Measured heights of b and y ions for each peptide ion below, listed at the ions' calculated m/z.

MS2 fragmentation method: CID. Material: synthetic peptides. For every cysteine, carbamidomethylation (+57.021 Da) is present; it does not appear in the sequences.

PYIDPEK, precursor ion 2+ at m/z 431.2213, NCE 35
<pre>
147.113  6 "y1"
261.123  26 "b2"
276.155  2 "y2"
301.163  2 "y5++"
373.208  100 "y3"
374.207  50 "b3"
488.235  8 "y4"
489.234  75 "b4"
586.287  2 "b5"
601.319  37 "y5"
715.330  6 "b6"
764.383  10 "y6"
</pre>

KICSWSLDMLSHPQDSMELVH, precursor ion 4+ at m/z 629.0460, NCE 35
<pre>
314.660  2 "y5++"
338.168  2 "b5++"
368.229  3 "y3"
381.684  2 "b6++"
402.217  4 "b3"
415.689  5 "y7++"
438.226  4 "b7++"
479.719  1 "y8++"
486.900  2 "b12+++"
489.249  8 "b4"
495.739  14 "b8++"
497.272  11 "y4"
508.571  13 "y13+++"
528.245  7 "y9++"
546.913  17 "y14+++"
561.260  9 "b9++"
561.938  11 "b14+++"
584.608  17 "y15+++"
596.774  16 "y10++"
600.280  3 "b15+++"
613.619  8 "y16+++"
617.802  11 "b10++"
640.290  64 "y11++"
661.318  4 "b11++"
672.971  5 "b17+++"
675.328  8 "b5"
696.832  53 "y12++"
704.656  2 "y18+++"
715.344  3 "y6"
729.847  5 "b12++"
753.680  6 "b19+++"
757.999  4 "y19+++"
762.360  62 "b6"
778.373  1 "b13++"
795.694  3 "y20+++"
819.866  100 "y14++"
830.371  3 "y7"
842.403  3 "b14++"
875.444  8 "b7"
876.408  18 "y15++"
899.916  2 "b15++"
919.924  9 "y16++"
943.432  7 "b16++"
990.471  6 "b8"
1055.483  4 "y9"
1056.480  2 "y18++"
1121.512  3 "b9"
</pre>

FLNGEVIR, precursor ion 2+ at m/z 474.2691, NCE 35
<pre>
175.119  3 "y1"
261.160  30 "b2"
288.203  4 "y2"
344.193  3 "y6++"
375.203  9 "b3"
387.271  7 "y3"
400.735  2 "y7++"
432.224  2 "b4"
516.314  4 "y4"
561.267  2 "b5"
573.336  21 "y5"
660.335  1 "b6"
687.378  100 "y6"
773.419  2 "b7"
800.462  3 "y7"
</pre>

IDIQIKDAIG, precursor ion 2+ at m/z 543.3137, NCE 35
<pre>
189.123  5 "y2"
229.118  7 "b2"
260.160  2 "y3"
342.202  7 "b3"
356.224  2 "b6++"
372.716  1 "y7++"
375.187  1 "y4"
413.737  4 "b7++"
429.258  32 "y8++"
449.256  35 "b8++"
470.261  22 "b4"
486.772  3 "y9++"
503.282  33 "y5"
505.798  88 "b9++"
583.345  46 "b5"
616.366  29 "y6"
711.440  5 "b6"
744.425  23 "y7"
826.467  3 "b7"
857.509  18 "y8"
897.504  100 "b8"
972.536  4 "y9"
</pre>

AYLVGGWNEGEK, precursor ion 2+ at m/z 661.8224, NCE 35
<pre>
235.108  13 "b2"
333.177  3 "y3"
348.192  34 "b3"
438.696  3 "y8++"
447.260  19 "b4"
462.219  4 "y4"
488.230  4 "y9++"
504.282  11 "b5"
544.772  30 "y10++"
561.303  6 "b6"
576.262  8 "y5"
626.304  4 "y11++"
747.382  6 "b7"
762.342  7 "y6"
819.363  24 "y7"
861.425  2 "b8"
876.385  100 "y8"
975.453  38 "y9"
990.468  3 "b9"
1088.537  11 "y10"
1176.532  7 "b11"
</pre>

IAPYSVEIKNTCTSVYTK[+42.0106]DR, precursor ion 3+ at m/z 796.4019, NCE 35
<pre>
460.251  13 "y3"
561.299  26 "y4"
586.274  9 "y9++"
608.832  4 "b11++"
631.345  13 "b6"
688.848  13 "b12++"
693.820  13 "y11++"
724.362  100 "y5"
739.371  13 "b13++"
757.867  17 "y12++"
760.388  35 "b7"
782.887  13 "b14++"
814.409  26 "y13++"
823.431  57 "y6"
832.422  26 "b15++"
873.472  17 "b8"
878.930  39 "y14++"
910.463  17 "y7"
913.953  17 "b16++"
928.465  9 "y15++"
964.477  9 "b17++"
971.981  26 "y16++"
1001.567  4 "b9"
1011.511  13 "y8"
1049.530  17 "b18++"
1053.512  9 "y17++"
1102.039  100 "y18++"
1107.043  13 "b19++"
1137.557  9 "y19++"
</pre>

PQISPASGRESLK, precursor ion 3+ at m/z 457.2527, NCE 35
<pre>
147.113  3 "y1"
226.119  24 "b2"
339.203  6 "b3"
345.201  2 "y6++"
347.229  3 "y3"
388.717  1 "y7++"
424.235  1 "y8++"
426.235  8 "b4"
447.743  27 "b9++"
472.762  26 "y9++"
476.271  1 "y4"
512.265  5 "b10++"
516.278  35 "y10++"
555.781  6 "b11++"
572.820  100 "y11++"
612.323  8 "b12++"
636.849  31 "y12++"
689.394  1 "y6"
738.378  1 "b8"
776.426  2 "y7"
944.516  2 "y9"
</pre>

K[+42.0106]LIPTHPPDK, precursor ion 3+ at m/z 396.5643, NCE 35
<pre>
142.602  8 "b2++"
147.113  11 "y1"
199.144  6 "b3++"
228.626  19 "y4++"
262.140  1 "y2"
284.197  53 "b2"
297.156  10 "y5++"
347.680  3 "y6++"
359.193  6 "y3"
366.724  44 "b6++"
452.748  77 "y8++"
456.245  100 "y4"
463.777  1 "b8++"
494.334  1 "b4"
509.290  5 "y9++"
521.290  21 "b9++"
593.304  10 "y5"
595.381  8 "b5"
694.352  5 "y6"
732.440  7 "b6"
791.405  9 "y7"
</pre>

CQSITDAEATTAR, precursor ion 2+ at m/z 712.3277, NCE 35
<pre>
246.156  2 "y2"
289.096  22 "b2"
347.204  10 "y3"
376.129  10 "b3"
448.251  15 "y4"
489.213  6 "b4"
519.289  24 "y5"
590.260  5 "b5"
632.312  2 "y12++"
648.331  21 "y6"
705.287  5 "b6"
719.368  15 "y7"
776.324  4 "b7"
834.395  31 "y8"
905.367  6 "b8"
935.443  100 "y9"
976.404  5 "b9"
1048.527  21 "y10"
1077.452  5 "b10"
1135.559  66 "y11"
1249.536  4 "b12"
</pre>

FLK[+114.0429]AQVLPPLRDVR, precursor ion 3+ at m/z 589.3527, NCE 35
<pre>
175.119  4 "y1"
261.160  7 "b2"
274.187  100 "y2"
329.703  2 "y5++"
378.230  5 "y6++"
389.214  3 "y3"
401.235  2 "b6++"
426.756  36 "y7++"
457.777  3 "b7++"
483.298  17 "y8++"
503.298  69 "b3"
506.303  2 "b8++"
532.832  21 "y9++"
545.315  4 "y4"
554.829  5 "b9++"
574.335  22 "b4"
596.862  4 "y10++"
611.371  2 "b10++"
632.380  72 "y11++"
658.399  3 "y5"
689.422  12 "b11++"
702.393  6 "b5"
746.935  82 "b12++"
753.449  83 "y12++"
755.452  4 "y6"
796.470  3 "b13++"
801.462  10 "b6"
809.991  7 "y13++"
852.505  2 "y7"
914.546  32 "b7"
1011.599  1 "b8"
</pre>

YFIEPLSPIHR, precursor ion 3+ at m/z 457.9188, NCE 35
<pre>
156.593  3 "y2++"
175.119  9 "y1"
213.135  3 "y3++"
261.661  25 "y4++"
305.177  10 "y5++"
311.139  40 "b2"
312.178  15 "y2"
361.719  4 "y6++"
410.245  50 "y7++"
424.223  7 "b3"
425.262  14 "y3"
474.767  10 "y8++"
522.315  24 "y4"
531.309  100 "y9++"
553.266  6 "b4"
599.319  3 "b10++"
604.843  21 "y10++"
609.347  13 "y5"
650.318  5 "b5"
722.431  2 "y6"
763.403  6 "b6"
819.484  10 "y7"
850.435  3 "b7"
</pre>

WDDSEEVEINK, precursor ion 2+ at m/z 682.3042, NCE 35
<pre>
261.156  38 "y2"
302.114  26 "b2"
374.240  47 "y3"
417.140  17 "b3"
474.238  4 "y8++"
503.282  100 "y4"
504.173  51 "b4"
531.751  8 "y9++"
589.265  4 "y10++"
602.351  53 "y5"
633.215  28 "b5"
731.393  91 "y6"
762.258  13 "b6"
860.436  25 "y7"
861.326  51 "b7"
947.468  38 "y8"
990.369  23 "b8"
1062.495  87 "y9"
1103.453  32 "b9"
1177.522  19 "y10"
1217.496  9 "b10"
</pre>

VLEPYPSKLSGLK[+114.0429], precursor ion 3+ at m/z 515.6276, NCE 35
<pre>
213.160  18 "b2"
261.156  12 "y1"
342.202  9 "b3"
374.240  1 "y2"
431.261  3 "y3"
439.255  4 "b4"
472.282  13 "y8++"
518.293  2 "y4"
553.814  5 "y9++"
602.318  100 "b5"
631.377  1 "y5"
642.864  2 "b12++"
666.862  66 "y11++"
723.404  7 "y12++"
943.557  11 "y8"
</pre>